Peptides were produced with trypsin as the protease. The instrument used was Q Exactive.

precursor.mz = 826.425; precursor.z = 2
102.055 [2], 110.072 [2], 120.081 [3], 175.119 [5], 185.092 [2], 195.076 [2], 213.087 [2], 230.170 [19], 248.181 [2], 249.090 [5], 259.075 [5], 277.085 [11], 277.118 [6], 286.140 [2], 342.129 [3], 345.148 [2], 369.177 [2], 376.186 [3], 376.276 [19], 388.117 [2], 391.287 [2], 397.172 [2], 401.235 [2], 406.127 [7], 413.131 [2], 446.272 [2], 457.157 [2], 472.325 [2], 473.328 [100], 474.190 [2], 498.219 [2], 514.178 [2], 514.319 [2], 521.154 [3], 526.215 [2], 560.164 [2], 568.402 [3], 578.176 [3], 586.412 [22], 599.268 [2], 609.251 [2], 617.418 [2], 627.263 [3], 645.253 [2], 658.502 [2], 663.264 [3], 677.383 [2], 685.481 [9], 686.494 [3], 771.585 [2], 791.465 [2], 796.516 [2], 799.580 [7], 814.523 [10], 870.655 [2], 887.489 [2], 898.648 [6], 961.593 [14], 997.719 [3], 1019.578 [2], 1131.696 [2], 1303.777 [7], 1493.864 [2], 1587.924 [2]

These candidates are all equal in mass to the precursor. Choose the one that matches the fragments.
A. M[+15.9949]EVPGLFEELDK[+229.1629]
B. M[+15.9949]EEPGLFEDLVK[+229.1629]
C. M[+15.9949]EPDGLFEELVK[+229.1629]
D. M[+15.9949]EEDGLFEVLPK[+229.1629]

Answer: D (M[+15.9949]EEDGLFEVLPK[+229.1629]).

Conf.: 99%
What each peak is:
102.055: imm(E)
120.081: imm(F)
213.087: b2-CH4SO
230.170: whole tag
249.090: a2
259.075: b2-H2O
277.085: b2
277.118: internal FE
286.140: internal DGL
342.129: b3-CH4SO
376.186: internal FEV
376.276: y1
388.117: b3-H2O
406.127: b3
457.157: b4-CH4SO
473.328: y2
514.178: b5-CH4SO
521.154: b4
560.164: b5-H2O
568.402: y3-H2O
578.176: b5
586.412: y3
627.263: b6-CH4SO
685.481: y4
796.516: y5-H2O
814.523: y5
961.593: y6
1131.696: y8